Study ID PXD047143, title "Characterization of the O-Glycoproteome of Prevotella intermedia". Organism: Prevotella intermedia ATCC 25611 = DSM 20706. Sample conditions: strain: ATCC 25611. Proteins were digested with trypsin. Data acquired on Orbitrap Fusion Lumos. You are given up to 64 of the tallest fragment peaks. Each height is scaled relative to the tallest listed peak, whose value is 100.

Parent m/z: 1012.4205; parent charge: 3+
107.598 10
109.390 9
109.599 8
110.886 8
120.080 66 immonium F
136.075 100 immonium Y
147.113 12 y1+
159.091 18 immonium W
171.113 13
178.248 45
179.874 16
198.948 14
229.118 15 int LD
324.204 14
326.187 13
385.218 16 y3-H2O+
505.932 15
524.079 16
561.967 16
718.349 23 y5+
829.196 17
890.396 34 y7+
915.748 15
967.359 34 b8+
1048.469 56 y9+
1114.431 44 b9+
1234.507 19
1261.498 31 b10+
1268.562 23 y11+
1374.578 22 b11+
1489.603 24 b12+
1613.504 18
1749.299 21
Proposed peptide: YFEDHSGMFFLDYDGYGTGDEWQQK
Posterior probability: 0.90
Modifications: none
Calculated monoisotopic mass: 3034.2392 Da
Precursor mass error: +0.2 ppm
Matched intensity: 64%
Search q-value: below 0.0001
Precursor neutral mass: 3034.240 Da
Residues the ladder does not order: Y1-M8, Y13-D14, G15-Y16, G17-T18, G19-D20, E21-Q24